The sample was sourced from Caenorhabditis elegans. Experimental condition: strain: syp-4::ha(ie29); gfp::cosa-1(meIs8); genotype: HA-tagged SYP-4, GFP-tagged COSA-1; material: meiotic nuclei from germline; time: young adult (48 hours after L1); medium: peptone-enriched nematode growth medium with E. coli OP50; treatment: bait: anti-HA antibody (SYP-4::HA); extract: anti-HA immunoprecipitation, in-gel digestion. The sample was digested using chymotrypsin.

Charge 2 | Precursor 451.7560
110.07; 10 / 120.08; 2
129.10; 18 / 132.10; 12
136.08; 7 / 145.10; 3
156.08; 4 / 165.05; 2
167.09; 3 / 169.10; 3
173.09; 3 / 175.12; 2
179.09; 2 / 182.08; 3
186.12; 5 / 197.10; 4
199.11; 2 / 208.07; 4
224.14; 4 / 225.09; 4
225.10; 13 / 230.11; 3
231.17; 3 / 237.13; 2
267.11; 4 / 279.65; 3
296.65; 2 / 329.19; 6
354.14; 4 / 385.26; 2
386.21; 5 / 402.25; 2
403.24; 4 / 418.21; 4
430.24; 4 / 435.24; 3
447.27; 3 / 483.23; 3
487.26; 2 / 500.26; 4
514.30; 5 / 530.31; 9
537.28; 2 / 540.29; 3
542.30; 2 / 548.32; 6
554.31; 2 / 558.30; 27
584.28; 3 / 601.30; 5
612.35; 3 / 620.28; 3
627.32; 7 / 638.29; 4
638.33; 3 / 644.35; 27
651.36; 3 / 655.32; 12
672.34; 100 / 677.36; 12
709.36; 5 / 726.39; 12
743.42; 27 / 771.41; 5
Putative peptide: ATRTQNVL
Confidence in the match: 99%
Precursor error: -0.8 ppm
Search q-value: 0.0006
Protein match: Small ribosomal subunit protein uS3 (rps-3, P48152)
Order not shown by the fragments: A1-T2
Assigned peaks:
- 672.34: b6
- 743.42: a7
- 644.35: a6
- 558.30: b5
- 132.10: y1
- 655.32: b6-NH3
- 530.31: a5
- 329.19: b3
- 771.41: b7
- 386.21: b7^2
- 500.26: internal RTQN
- 430.24: b4
- 231.17: y2
- 145.10: a2
- 279.65: b5^2
- 540.29: b5-H2O
- 173.09: b2
- 230.11: internal TQ
- 487.26: internal TRTQ
- 402.25: a4